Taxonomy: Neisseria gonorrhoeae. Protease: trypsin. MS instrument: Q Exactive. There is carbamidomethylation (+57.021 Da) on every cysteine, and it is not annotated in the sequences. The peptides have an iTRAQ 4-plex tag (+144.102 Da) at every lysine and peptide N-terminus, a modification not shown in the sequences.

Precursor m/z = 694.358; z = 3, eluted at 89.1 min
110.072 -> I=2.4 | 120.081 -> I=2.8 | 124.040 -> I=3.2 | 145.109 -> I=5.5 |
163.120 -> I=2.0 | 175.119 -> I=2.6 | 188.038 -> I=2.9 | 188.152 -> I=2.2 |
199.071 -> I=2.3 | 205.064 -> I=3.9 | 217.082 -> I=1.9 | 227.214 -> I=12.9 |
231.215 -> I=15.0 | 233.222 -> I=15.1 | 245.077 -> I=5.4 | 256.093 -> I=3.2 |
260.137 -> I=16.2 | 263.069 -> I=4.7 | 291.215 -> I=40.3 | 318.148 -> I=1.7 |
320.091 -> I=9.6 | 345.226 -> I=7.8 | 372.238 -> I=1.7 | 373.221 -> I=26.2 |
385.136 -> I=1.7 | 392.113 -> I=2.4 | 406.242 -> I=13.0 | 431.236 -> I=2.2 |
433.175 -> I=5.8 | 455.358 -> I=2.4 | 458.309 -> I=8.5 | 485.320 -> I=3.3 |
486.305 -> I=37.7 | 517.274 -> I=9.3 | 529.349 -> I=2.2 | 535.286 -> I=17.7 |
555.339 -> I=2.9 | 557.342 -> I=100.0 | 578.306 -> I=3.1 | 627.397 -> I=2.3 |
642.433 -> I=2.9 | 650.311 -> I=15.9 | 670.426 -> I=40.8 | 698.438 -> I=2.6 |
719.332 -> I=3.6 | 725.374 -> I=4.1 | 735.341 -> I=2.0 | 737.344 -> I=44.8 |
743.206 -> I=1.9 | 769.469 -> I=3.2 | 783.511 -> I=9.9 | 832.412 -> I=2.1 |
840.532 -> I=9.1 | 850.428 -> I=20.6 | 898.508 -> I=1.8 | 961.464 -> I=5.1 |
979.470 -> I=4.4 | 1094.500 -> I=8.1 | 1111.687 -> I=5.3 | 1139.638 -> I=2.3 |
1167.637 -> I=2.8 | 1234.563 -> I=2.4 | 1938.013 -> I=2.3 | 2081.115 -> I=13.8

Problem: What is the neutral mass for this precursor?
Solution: 2080.052 Da, where the mass equals 3 times (m/z − 1.00728).

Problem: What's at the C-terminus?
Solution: Lysine [K].

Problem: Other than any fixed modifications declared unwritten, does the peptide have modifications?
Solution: Yep: oxidation on M8.

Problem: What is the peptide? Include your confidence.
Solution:
1) DIIAILGM(ox)DELSDEDK, 0.99

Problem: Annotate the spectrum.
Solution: y1 291.215, y2 406.242, y3 535.286, y4 650.311, y5 737.344, y6 850.428, y7 979.470, y8 1094.500, b1 260.137, b2 373.221, b3 486.305, b4 557.342, b5 670.426, b6 783.511, b7 840.532, y3-H2O 517.274, y5-H2O 719.332, y6-H2O 832.412, y7-H2O 961.464, y10-CH4SO 1234.563, b10-CH4SO 1167.637, a2 345.226, a3 458.309, a4 529.349, a5 642.433, internal GM(ox) 205.064, internal DE-CO 217.082, internal DE 245.077, internal M(ox)D 263.069, internal LGM(ox) 318.148, internal GM(ox)D 320.091, internal M(ox)DE 392.113, internal ILGM(ox) 431.236, internal LGM(ox)D 433.175, intact tag 145.109

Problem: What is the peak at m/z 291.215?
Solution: The peak at m/z 291.215 comes from y1, that is, the last residue (K), charge 1+.

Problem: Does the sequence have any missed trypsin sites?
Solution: No.

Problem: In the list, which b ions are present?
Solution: b1, b2, b3, b4, b5, b6 and b7.

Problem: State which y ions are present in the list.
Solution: y1, y2, y3, y4, y5, y6, y7 and y8.